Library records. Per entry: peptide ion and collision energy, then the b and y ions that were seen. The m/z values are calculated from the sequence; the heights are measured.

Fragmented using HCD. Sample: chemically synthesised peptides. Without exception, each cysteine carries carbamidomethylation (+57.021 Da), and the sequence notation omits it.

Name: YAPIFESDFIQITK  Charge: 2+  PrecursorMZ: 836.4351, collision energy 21
147.113	1	y_1
235.108	3	b_2
248.160	6	y_2
332.160	2	b_3
361.245	3	y_3
445.245	3	b_4
489.303	3	y_4
592.313	3	b_5
602.387	1	y_5
719.385	100	y_12++
721.356	3	b_6
749.456	1	y_6
754.903	3	y_13++
808.388	1	b_7
864.483	2	y_7
923.415	1	b_8
951.515	5	y_8
1070.483	1	b_9
1080.557	6	y_9
1183.567	2	b_10
1227.626	9	y_10
1311.626	1	b_11
1340.710	1	y_11
1424.710	2	b_12
1437.762	3	y_12
1525.757	1	b_13

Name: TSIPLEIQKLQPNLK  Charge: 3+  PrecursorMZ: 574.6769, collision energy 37
147.113	14	y_1
189.087	42	b_2
260.197	17	y_2
374.240	7	y_3
471.293	100	y_4
484.798	2	y_8++
541.340	7	y_9++
599.351	11	y_5
605.861	20	y_10++
662.403	20	y_11++
710.930	50	y_12++
712.435	29	y_6
767.472	2	y_13++
840.530	35	y_7
968.589	25	y_8
1081.673	22	y_9
1210.715	19	y_10
1323.799	6	y_11

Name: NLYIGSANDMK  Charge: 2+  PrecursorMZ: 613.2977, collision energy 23
147.113	3	y_1
228.134	64	b_2
278.153	6	y_2
391.198	91	b_3
393.180	1	y_3
418.203	1	y_8++
499.734	10	y_9++
504.282	15	b_4
507.223	3	y_4
556.276	3	y_10++
578.260	5	y_5
665.292	10	y_6
722.314	100	y_7
835.398	89	y_8
998.461	97	y_9

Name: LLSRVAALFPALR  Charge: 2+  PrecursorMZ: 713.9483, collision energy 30
175.119	100	y_1
227.175	21	b_2
456.293	26	y_4
600.864	7	y_11++
603.361	18	y_5
657.406	4	y_12++
716.445	9	y_6
787.482	23	y_7
824.535	20	b_8
858.520	47	y_8
957.588	38	y_9
971.604	53	b_9
1139.693	15	b_11
1252.778	26	b_12

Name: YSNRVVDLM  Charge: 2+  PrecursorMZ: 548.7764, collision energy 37
150.058	27	y_1
251.103	2	b_2
261.127	2	b_4++
263.142	5	y_2
417.709	2	b_7++
521.247	11	b_4
620.315	10	b_5
719.383	8	b_6
834.410	100	b_7
846.450	5	y_7
933.482	7	y_8
947.495	6	b_8

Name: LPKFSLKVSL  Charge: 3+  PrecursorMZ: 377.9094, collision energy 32
132.102	54	y_1
211.144	9	b_2
219.134	100	y_2
318.202	6	y_3
343.715	3	b_6++
446.297	61	y_4
461.292	44	y_8++
500.813	9	b_9++
509.818	35	y_9++
559.381	19	y_5
573.340	37	b_5
646.413	35	y_6
686.424	21	b_6
793.482	60	y_7
921.577	34	y_8

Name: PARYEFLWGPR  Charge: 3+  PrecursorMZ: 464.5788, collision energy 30
169.097	2	b_2
175.119	9	y_1
258.140	6	y_4++
272.172	8	y_2
309.156	17	b_5++
314.682	2	y_5++
325.198	3	b_3
329.193	55	y_3
382.690	18	b_6++
439.232	4	b_7++
515.273	100	y_4
532.272	2	b_8++
612.320	4	y_9++
617.304	30	b_5
628.357	16	y_5
647.838	20	y_10++
764.373	50	b_6
775.425	3	y_6
877.457	21	b_7

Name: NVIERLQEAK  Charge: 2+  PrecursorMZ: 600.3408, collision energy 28
147.113	34	y_1
214.119	48	b_2
218.150	66	y_2
327.203	8	b_3
347.193	12	y_3
427.248	2	b_7++
456.245	3	b_4
475.251	4	y_4
491.769	11	b_8++
493.785	35	y_8++
527.288	3	b_9++
543.319	19	y_9++
588.335	4	y_5
612.346	9	b_5
725.430	9	b_6
744.436	12	y_6
853.489	27	b_7
873.479	36	y_7
982.532	93	b_8
986.563	100	y_8
1053.569	54	b_9

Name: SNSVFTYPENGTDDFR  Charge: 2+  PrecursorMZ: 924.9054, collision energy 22
289.114	6	b_3
535.251	6	b_5
636.299	8	b_6
710.310	7	y_6
731.318	7	y_12++
799.362	19	b_7
1050.449	100	y_9
1213.512	32	y_10
1314.560	22	y_11
1461.628	26	y_12

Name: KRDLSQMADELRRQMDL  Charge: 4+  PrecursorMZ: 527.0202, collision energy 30
132.102	9	y_1
200.619	4	b_3++
247.129	2	y_2
257.161	2	b_4++
285.203	1	b_2
300.677	9	b_5++
364.706	10	b_6++
400.230	9	b_3
409.719	3	y_6++
430.226	7	b_7++
459.892	3	y_11+++
465.745	5	b_8++
466.261	44	y_7++
502.578	3	y_12+++
506.228	1	y_4
513.314	7	b_4
523.258	82	b_9++
530.782	27	y_8++
587.780	11	b_10++
588.296	33	y_9++
600.346	6	b_5
623.814	100	y_10++
659.660	4	y_16+++
689.334	99	y_11++
728.405	7	b_6
753.364	22	y_12++
796.880	7	y_13++
859.445	1	b_7